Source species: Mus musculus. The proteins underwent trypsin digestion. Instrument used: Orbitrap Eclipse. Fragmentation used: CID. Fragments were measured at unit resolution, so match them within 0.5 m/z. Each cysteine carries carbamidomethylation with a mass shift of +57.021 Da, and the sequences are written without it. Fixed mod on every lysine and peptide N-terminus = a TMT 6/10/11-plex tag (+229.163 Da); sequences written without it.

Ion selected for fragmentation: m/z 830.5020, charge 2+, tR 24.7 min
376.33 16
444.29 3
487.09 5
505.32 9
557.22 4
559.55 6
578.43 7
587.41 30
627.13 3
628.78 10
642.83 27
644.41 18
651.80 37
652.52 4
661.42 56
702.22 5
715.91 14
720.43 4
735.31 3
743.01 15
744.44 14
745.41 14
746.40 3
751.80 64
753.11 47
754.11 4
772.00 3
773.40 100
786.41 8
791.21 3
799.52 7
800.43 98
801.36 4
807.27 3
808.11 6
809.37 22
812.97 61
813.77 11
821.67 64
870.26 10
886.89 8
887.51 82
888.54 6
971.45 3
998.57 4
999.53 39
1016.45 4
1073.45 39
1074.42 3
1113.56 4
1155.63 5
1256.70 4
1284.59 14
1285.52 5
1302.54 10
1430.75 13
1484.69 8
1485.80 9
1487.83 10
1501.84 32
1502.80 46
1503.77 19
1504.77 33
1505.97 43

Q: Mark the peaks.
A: 376.33 y1 +K, 505.32 y2 +E, 661.42 y3 +R, 887.51 y5 +PE, 444.29 y5++, 1016.45 y6 +E, 1073.45 y7 +G, 587.41 b1 +K, 644.41 b2 +G, 773.40 b3 +E, 999.53 b5 +PE, 1155.63 b6 +R, 578.43 b6++, 1284.59 b7 +E, 642.83 b7++, 998.57 y6-H2O, 745.41 a3, 1256.70 a7, 821.67 precursor-H2O++, 888.54 y5 M+1, 1074.42 y7 M+1, 1285.52 b7 M+1

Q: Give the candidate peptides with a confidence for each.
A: KGEPEREK
Confidence: 90%
Competing matches: -

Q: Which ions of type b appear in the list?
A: b1, b2, b3, b5, b6 and b7.

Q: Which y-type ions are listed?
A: y1, y2, y3, y5, y6 and y7.